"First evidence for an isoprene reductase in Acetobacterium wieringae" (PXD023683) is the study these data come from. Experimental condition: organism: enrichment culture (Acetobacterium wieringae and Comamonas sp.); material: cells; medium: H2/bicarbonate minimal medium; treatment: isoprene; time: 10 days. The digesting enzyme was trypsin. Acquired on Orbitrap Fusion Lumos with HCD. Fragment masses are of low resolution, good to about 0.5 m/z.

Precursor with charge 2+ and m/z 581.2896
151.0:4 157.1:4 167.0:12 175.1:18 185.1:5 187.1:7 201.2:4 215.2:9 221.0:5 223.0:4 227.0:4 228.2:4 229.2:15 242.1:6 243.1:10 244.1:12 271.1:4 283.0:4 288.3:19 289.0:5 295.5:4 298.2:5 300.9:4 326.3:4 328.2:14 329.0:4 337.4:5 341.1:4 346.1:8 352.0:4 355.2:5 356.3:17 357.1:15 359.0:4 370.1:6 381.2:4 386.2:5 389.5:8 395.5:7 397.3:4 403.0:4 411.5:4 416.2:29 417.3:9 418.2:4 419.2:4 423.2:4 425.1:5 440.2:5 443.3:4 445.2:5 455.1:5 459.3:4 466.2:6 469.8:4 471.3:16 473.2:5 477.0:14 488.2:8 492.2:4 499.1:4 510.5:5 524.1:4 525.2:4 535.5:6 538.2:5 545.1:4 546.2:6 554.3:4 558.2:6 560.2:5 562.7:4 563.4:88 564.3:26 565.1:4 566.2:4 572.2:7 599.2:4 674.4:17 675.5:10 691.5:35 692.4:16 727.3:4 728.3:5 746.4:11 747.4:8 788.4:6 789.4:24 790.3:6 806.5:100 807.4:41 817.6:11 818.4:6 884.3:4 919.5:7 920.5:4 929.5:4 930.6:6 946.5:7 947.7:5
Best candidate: (-17.03)-QMIDQFQLR
Estimated confidence: 99%
Modified residues: cyclisation to pyroglutamate on the N-terminus | Chemical formula: C51H80N14O15S | Calculated mass: 1160.5648 Da | Mass error: -0.2 ppm | Matched intensity: 55% | Bonds covered: 7 of 8 | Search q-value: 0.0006 | Precursor neutral mass: 1160.565 Da
Annotated peaks: y1 = 175.1, a2 = 215.2, b2 = 243.1, y2 = 288.3, a3 = 328.2, b3 = 356.3, y3 = 416.2, y3 M+1 = 417.3, b4 = 471.3, y4 = 563.4, y4 M+1 = 564.3, b5 = 599.2, y5-NH3 = 674.4, y5 = 691.5, y5 M+1 = 692.4, b6 = 746.4, y6-H2O = 788.4, y6-NH3 = 789.4, y6-NH3 M+1 = 790.3, y6 = 806.5, y6 M+1 = 807.4, y7 = 919.5, y7 M+1 = 920.5